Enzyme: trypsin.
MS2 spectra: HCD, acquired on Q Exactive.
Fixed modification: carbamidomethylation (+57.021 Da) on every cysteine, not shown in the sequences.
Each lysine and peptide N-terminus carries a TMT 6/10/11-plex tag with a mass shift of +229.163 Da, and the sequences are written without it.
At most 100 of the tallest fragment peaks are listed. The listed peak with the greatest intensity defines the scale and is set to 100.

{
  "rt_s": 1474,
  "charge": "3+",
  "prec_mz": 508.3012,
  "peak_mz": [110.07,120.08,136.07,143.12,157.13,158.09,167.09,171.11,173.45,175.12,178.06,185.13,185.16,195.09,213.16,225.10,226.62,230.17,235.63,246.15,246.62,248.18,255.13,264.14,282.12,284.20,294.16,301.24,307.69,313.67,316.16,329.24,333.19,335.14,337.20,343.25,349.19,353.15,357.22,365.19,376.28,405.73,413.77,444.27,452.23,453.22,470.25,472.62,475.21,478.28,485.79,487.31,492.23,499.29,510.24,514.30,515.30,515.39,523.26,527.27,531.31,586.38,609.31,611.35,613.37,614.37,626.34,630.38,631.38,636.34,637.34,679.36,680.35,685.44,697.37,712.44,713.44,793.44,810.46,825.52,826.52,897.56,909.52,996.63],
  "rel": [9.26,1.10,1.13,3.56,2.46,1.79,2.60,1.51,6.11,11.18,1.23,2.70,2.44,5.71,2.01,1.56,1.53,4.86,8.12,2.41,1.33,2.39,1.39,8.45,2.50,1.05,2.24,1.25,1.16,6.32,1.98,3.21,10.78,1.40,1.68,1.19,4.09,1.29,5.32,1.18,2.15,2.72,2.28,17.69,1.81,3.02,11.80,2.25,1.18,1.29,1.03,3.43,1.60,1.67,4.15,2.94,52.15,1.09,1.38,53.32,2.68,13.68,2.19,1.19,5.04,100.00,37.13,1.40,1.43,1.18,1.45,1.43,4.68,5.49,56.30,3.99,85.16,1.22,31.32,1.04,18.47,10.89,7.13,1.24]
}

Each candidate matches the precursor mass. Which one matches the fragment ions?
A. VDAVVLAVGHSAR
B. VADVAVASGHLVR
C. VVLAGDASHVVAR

A

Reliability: 0.99
Fragment annotation: {"614.37": "b4", "713.44": "b5", "697.37": "y7", "527.27": "y5", "515.30": "b3", "626.34": "y6", "810.46": "y8", "826.52": "b6", "444.27": "b2", "586.38": "a4", "470.25": "y4", "175.12": "y1", "897.56": "b7", "333.19": "y3", "110.07": "imm(H)", "264.14": "y5 2+", "235.63": "y4 2+", "909.52": "y9", "313.67": "y6 2+", "195.09": "int(GH)", "685.44": "a5", "230.17": "intact tag", "680.35": "y7-NH3", "510.24": "y5-NH3", "349.19": "y7 2+", "143.12": "int(AV-CO)", "487.31": "a3", "329.24": "b1", "453.22": "y4-NH3", "405.73": "y8 2+", "185.13": "int(LA)", "531.31": "y11-H2O 2+", "167.09": "int(GH-CO)", "282.12": "int(GHS)", "157.13": "int(LA-CO)", "185.16": "int(VL-CO)", "246.15": "y2", "294.16": "int(VGH)", "609.31": "y6-NH3", "213.16": "int(VL)", "316.16": "y3-NH3", "158.09": "y1-NH3", "225.10": "int(HS)", "226.62": "y4-H2O 2+", "171.11": "int(AV)", "679.36": "y7-H2O", "255.13": "y5-H2O 2+", "353.15": "int(GHSA)", "301.24": "a1", "996.63": "b8", "793.44": "y8-NH3", "365.19": "int(AVGH)", "284.20": "int(VLA)"}